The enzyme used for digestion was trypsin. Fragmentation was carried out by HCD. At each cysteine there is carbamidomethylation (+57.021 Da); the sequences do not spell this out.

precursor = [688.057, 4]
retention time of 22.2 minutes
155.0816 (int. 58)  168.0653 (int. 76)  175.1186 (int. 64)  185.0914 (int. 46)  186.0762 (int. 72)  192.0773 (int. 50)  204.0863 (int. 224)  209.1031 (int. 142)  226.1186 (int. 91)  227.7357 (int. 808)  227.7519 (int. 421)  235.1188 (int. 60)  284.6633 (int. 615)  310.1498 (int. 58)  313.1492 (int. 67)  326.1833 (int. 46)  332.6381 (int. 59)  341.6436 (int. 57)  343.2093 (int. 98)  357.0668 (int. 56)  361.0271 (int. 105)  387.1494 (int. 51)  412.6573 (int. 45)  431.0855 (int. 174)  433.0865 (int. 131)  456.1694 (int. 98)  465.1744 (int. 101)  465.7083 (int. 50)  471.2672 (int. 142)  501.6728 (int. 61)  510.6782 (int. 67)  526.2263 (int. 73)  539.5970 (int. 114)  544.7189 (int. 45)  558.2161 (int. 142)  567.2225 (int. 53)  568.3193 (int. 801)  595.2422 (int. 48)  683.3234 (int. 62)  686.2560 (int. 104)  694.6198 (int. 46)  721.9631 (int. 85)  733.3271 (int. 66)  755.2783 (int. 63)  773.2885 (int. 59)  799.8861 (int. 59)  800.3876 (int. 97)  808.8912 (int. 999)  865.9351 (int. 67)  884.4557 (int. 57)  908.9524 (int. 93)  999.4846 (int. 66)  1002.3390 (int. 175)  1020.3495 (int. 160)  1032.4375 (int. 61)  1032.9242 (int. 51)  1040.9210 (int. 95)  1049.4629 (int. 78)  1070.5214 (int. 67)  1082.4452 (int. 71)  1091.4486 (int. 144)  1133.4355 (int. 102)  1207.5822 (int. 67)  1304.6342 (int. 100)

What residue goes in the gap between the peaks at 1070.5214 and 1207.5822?
The match is histidine (H): gap 137.0608, residue mass 137.0589.

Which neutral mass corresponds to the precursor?
(m/z − 1.00728) × 4 = 2748.199 Da.

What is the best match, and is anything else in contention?
  AHTESCSCSLPQSPHADNTTPGAPAR, 99%

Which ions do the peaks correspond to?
[(155.0816, "internal PG"), (175.1186, "y1"), (185.0914, "internal SP"), (209.1031, "b2"), (226.1186, "internal PQ"), (235.1188, "internal PH"), (284.6633, "y6 2+"), (310.1498, "b3"), (313.1492, "internal PQS"), (326.1833, "y3-NH3"), (343.2093, "y3"), (387.1494, "b7 2+"), (471.2672, "y5"), (501.6728, "b9-H2O 2+"), (510.6782, "b9 2+"), (526.2263, "b5"), (539.5970, "y16 3+"), (558.2161, "b10-H2O 2+"), (567.2225, "b10 2+"), (568.3193, "y6"), (686.2560, "b6"), (755.2783, "b7-H2O"), (773.2885, "b7"), (799.8861, "y16-H2O 2+"), (800.3876, "y16-H2O 2+ isotope"), (808.8912, "y16 2+"), (884.4557, "y9"), (908.9524, "y18 2+"), (999.4846, "y10"), (1002.3390, "b9-H2O"), (1020.3495, "b9"), (1040.9210, "b19 2+"), (1070.5214, "y11"), (1082.4452, "b20-H2O 2+"), (1091.4486, "b20 2+"), (1133.4355, "b10"), (1207.5822, "y12"), (1304.6342, "y13")]

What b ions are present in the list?
b2, b3, b5, b6, b7, b9, b10, b19 and b20.

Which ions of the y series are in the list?
y1, y3, y5, y6, y9, y10, y11, y12, y13, y16 and y18.

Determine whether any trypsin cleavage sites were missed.
It has none.